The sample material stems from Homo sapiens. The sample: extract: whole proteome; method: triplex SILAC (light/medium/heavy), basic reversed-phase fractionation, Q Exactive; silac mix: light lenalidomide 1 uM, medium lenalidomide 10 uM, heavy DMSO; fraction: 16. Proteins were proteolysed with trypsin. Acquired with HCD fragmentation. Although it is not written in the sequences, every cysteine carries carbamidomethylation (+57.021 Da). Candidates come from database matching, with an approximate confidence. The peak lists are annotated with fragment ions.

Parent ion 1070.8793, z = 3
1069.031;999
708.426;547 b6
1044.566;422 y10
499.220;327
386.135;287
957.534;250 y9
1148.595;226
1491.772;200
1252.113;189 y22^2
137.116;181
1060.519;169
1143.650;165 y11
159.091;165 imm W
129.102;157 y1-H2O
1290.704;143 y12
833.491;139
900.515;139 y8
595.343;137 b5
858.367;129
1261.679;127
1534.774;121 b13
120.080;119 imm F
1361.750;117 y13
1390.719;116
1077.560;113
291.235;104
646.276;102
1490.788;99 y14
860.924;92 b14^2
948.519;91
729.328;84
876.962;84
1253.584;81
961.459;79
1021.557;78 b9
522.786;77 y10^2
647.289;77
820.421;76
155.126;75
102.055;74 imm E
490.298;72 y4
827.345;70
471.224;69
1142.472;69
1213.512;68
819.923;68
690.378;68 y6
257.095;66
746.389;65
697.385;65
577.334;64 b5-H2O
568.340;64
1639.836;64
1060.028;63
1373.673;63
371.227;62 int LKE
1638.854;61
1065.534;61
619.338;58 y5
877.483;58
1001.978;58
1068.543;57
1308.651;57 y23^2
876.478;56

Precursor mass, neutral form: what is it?
Using (m/z − 1.00728) × 3, the mass is 3209.616 Da.

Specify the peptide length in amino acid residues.
Its length is 28 residues.

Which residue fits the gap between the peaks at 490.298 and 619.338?
Delta = 129.040; match: glutamate (E) (residue mass 129.043).

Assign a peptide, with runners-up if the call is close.
[-17.0265]-QLLKELPSEQQEQWEAFVSGPLAETNKK
Match probability: 0.99

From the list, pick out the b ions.
b5, b6, b9, b13 and b14.

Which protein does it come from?
Serine/threonine-protein phosphatase 6 regulatory subunit 1 (PPP6R1, Q9UPN7), residues 489 to 516.

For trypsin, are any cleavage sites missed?
After K4 and K27; 2 in total.